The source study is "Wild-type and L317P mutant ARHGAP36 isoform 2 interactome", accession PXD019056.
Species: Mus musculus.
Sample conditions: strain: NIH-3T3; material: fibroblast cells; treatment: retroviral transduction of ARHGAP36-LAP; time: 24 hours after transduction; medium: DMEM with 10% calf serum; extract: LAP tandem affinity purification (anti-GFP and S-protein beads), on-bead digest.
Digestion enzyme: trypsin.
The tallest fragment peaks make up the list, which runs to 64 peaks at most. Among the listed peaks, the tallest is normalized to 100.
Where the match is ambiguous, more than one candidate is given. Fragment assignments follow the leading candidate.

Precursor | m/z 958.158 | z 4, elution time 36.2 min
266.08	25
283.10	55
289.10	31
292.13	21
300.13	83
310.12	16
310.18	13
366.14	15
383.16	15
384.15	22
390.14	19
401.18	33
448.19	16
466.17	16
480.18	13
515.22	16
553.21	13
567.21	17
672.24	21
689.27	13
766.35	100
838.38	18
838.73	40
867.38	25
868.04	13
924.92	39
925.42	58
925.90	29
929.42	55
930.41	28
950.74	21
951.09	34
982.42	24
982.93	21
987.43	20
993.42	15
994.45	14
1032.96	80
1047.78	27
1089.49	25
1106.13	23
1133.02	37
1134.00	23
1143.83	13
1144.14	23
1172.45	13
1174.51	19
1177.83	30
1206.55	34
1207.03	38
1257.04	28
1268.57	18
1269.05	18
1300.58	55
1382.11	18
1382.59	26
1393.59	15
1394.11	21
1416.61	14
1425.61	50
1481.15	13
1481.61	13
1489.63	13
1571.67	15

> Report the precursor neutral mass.
3828.603 Da. Working: subtract the proton mass 1.00728 from the m/z, then multiply by 4.

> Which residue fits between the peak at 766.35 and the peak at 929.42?
That is a gap of 163.07, so it matches tyrosine (Y) (residue mass 163.06).

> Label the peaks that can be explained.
{"y2 +YK": 310.18, "y6": 766.35, "y7 +Y": 929.42, "y15++": 924.92, "y16++ +D": 982.42, "y17++ +T": 1032.96, "y18++ +I": 1089.49, "y19++ +S": 1133.02, "y20++ +M[Oxidation]": 1206.55, "y21++ +T": 1257.04, "y21+++": 838.38, "y22++ +S": 1300.58, "y22+++": 867.38, "y23++ +Y": 1382.11, "y24++ +S": 1425.61, "y24+++": 950.74, "y25++ +Q": 1489.63, "y25+++": 993.42, "y26+++ +Y": 1047.78, "y28+++ +NC[Propionamide]": 1143.83, "b3 +NGQ": 300.13, "b4 +T": 401.18, "b5 +N": 515.22, "b6 +C[Propionamide]": 689.27, "y22-CH4SO++": 1268.57, "y24-H2O++": 1416.61, "y25-NH3++": 1481.15, "b3-NH3": 283.10, "b4-H2O": 383.16, "b4-NH3": 384.15, "b6-NH3": 672.24, "int. NC[Propionamide]": 289.10, "int. YQ": 292.13, "int. TNC[Propionamide]": 390.14, "int. C[Propionamide]YQ": 466.17, "int. TNC[Propionamide]Y": 553.21, "y15++ isotope": 925.42}

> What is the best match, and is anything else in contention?
NGQTNC[Propionamide]YQSYSTM[Oxidation]SITDC[Propionamide]RETGSSKYPNC[Propionamide]AYK (confidence 99%)

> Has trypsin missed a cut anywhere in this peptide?
The sequence shows 2: after R19 and K25.

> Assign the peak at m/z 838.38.
The peak at m/z 838.38 belongs to y21+++, i.e. the last 21 residues (TMSITDCRETGSSKYPNCAYK), charge 3+.